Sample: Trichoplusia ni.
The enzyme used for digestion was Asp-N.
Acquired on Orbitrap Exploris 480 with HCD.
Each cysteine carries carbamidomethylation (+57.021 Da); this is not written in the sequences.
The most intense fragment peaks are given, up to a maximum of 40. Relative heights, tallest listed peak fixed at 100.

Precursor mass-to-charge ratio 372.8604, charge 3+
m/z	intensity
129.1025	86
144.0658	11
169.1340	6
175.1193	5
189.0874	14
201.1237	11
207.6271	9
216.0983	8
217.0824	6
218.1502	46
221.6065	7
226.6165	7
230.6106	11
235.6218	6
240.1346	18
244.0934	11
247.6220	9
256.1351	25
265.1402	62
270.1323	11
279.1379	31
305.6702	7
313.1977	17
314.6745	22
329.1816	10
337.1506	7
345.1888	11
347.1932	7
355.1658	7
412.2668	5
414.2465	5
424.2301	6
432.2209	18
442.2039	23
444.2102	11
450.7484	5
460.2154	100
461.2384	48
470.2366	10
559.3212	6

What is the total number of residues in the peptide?
A total of 10 residues.

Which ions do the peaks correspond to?
a(2) = 189.0874, y(2)-NH3 = 201.1237, int(NE-CO) = 216.0983, b(2) = 217.0824, y(2) = 218.1502, b(4)-H2O 2+ = 221.6065, b(4) 2+ = 230.6106, int(NE) = 244.0934, b(5)-H2O 2+ = 270.1323, b(5) 2+ = 279.1379, y(6) 2+ = 329.1816, a(3) = 345.1888, y(3) = 347.1932, a(4) = 432.2209, b(4)-H2O = 442.2039, y(4)-NH3 = 444.2102, y(8) 2+ = 450.7484, b(4) = 460.2154, y(4) = 461.2384

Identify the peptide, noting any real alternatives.
- DTRSPVNEKA (prob. 99%)

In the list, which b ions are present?
b2, b4 and b5.